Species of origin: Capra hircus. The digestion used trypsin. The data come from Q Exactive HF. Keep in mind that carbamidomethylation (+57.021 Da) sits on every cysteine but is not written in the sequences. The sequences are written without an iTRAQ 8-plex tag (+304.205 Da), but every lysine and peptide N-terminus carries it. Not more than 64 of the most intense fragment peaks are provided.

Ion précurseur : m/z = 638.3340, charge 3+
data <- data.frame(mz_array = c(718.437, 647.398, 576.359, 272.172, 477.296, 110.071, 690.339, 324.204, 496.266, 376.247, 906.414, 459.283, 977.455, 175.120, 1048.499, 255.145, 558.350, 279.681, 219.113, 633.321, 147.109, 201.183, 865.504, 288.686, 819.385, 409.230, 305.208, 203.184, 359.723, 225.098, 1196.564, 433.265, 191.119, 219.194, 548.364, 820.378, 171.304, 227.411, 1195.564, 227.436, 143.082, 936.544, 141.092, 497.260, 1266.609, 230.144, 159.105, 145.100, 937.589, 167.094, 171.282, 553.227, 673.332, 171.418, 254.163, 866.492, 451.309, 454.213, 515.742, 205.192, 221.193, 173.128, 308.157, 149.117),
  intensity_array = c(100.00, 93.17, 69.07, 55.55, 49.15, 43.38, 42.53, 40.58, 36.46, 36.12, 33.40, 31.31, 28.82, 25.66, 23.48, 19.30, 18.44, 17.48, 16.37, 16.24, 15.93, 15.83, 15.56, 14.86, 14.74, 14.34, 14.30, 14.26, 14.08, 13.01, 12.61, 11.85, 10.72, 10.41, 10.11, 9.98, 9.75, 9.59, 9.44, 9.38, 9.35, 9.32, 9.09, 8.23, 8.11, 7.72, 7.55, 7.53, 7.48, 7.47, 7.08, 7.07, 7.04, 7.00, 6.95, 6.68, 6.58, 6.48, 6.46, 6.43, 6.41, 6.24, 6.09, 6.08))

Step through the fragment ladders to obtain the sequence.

The precursor, m/z 638.3340 with charge state 3+, has neutral mass 1911.980 Da.

y ions: C-terminus first, starting mass water plus a proton (19.018):
y1 175.120: +156.102 = R
y2 272.172: +97.052 = P
y3 409.230: +137.058 = H
y4 496.266: +87.036 = S
y5 633.321: +137.055 = H
y6 690.339: +57.018 = G
y7 819.385: +129.046 = E
y8 906.414: +87.029 = S
y9 977.455: +71.041 = A
y10 1048.499: +71.044 = A
y11 1195.564: +147.065 = F
y12 1266.609: +71.045 = A
Beyond the last y ion, up to the whole peptide (MH+): 646.38 = a mass that would fit R + W, after taking off the terminal +304.21

b ions read from the N-terminal end; the starting point is a proton (1.007):
b1 376.247: +375.240 = A with the terminal +304.21
b2 477.296: +101.049 = T
b3 576.359: +99.063 = V
b4 647.398: +71.039 = A
b5 718.437: +71.039 = A
b6 865.504: +147.067 = F
b7 936.544: +71.040 = A

ATVAAFAASEGHSHPR is the matched peptide, and its calculated mass is 1911.986 Da.

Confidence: very strong, 99%
Fragment assignments: 175.12 -> y1 +R | 272.17 -> y2 +P | 409.23 -> y3 +H | 496.27 -> y4 +S | 633.32 -> y5 +H | 690.34 -> y6 +G | 819.39 -> y7 +E | 906.41 -> y8 +S | 977.46 -> y9 +A | 1048.50 -> y10 +A | 1195.56 -> y11 +F | 1266.61 -> y12 +A | 376.25 -> b1 +A | 477.30 -> b2 +T | 576.36 -> b3 +V | 647.40 -> b4 +A | 718.44 -> b5 +A | 865.50 -> b6 +F | 936.54 -> b7 +A | 254.16 -> y2-H2O | 255.15 -> y2-NH3 | 308.16 -> y5-H2O^2 | 515.74 -> y10-H2O^2 | 459.28 -> b2-H2O | 558.35 -> b3-H2O | 548.36 -> a3 | 143.08 -> internal-AA | 191.12 -> internal-AF-CO | 219.11 -> internal-AF | 225.10 -> internal-HS | 110.07 -> Imm-H | 1196.56 -> y11 iso1